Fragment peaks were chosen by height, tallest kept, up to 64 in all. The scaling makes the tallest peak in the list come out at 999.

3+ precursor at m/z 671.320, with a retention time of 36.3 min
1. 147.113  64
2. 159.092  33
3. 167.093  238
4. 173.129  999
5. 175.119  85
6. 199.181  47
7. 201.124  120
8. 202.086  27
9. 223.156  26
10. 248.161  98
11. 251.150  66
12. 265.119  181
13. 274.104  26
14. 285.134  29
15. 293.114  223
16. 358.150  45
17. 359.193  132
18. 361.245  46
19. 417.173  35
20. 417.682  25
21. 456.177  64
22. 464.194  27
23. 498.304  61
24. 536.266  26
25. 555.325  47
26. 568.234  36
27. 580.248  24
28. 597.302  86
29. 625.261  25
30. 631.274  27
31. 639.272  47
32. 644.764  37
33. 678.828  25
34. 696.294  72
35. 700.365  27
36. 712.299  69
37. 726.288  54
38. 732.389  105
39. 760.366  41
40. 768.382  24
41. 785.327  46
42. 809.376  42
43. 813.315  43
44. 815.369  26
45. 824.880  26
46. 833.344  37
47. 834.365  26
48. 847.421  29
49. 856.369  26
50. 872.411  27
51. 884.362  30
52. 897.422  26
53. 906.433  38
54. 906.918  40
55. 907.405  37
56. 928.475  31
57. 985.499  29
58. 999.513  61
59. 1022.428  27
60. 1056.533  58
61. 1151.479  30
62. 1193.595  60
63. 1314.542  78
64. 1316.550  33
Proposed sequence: SIYEYYHALD[+57.0215]SDHLTK (medium); SIYEYYH[+57.0215]ALDSDHLTK (very low); SIYEYYHALDSDH[+57.0215]LTK (very low)
Positional isomers that this scan does not fully resolve.
Source protein: Hypoxia-inducible factor 1-alpha (HIF1A, Q16665); Location: 274-289; Protein's organism: Homo sapiens; Precursor neutral mass: 2010.938 Da
Annotated peaks for the first candidate:
m/z 147.113: y1
m/z 173.129: a2
m/z 201.124: b2
m/z 223.156: int. HL-28
m/z 248.161: y2
m/z 251.150: int. HL
m/z 265.119: int. YE-28
m/z 293.114: int. YE
m/z 361.245: y3
m/z 456.177: int. YEY
m/z 464.194: int. YYH
m/z 498.304: y4
m/z 597.302: y10(2+)
m/z 678.828: y11(2+)
m/z 700.365: y6
m/z 760.366: y12(2+)
m/z 824.880: y13(2+)
m/z 872.411: y7
m/z 985.499: y8
m/z 1056.533: y9
m/z 1193.595: y10

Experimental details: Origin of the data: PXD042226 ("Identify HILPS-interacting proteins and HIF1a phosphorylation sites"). Derived from Homo sapiens. Sample details: material: in vitro kinase reaction (recombinant GST-HIF1a); treatment: kinase: PLK1 T210D (active). Digestion was done with trypsin. Note that the data were acquired on Q Exactive with HCD fragmentation.